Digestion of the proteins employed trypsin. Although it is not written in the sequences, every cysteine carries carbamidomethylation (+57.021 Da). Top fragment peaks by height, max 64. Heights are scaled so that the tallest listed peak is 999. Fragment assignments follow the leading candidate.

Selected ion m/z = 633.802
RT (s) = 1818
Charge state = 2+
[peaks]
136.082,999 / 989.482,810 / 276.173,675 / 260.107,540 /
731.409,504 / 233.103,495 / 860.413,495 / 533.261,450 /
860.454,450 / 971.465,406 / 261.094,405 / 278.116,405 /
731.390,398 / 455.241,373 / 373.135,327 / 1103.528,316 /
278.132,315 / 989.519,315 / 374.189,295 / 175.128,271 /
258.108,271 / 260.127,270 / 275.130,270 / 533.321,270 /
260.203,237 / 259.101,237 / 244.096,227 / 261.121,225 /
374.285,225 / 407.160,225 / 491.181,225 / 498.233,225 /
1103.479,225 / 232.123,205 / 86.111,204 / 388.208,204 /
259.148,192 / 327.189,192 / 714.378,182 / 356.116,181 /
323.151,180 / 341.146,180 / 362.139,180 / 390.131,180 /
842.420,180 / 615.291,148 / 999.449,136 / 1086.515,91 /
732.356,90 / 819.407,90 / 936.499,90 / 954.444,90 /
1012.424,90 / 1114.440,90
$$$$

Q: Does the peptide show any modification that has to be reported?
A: No, there is none to report.

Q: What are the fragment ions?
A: {"276.173": "y2 +TR", "533.261": "y4 +QE", "731.409": "y6 +VV", "860.454": "y7 +E", "989.482": "y8 +E", "1103.528": "y9 +N", "278.116": "b2 +YN", "407.160": "b3 +E", "714.378": "y6-NH3", "842.420": "y7-H2O", "971.465": "y8-H2O", "1086.515": "y9-NH3", "260.107": "b2-H2O", "390.131": "b3-NH3", "373.135": "int. NEE"}

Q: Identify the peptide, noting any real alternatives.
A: YNEEVVQETR - 0.99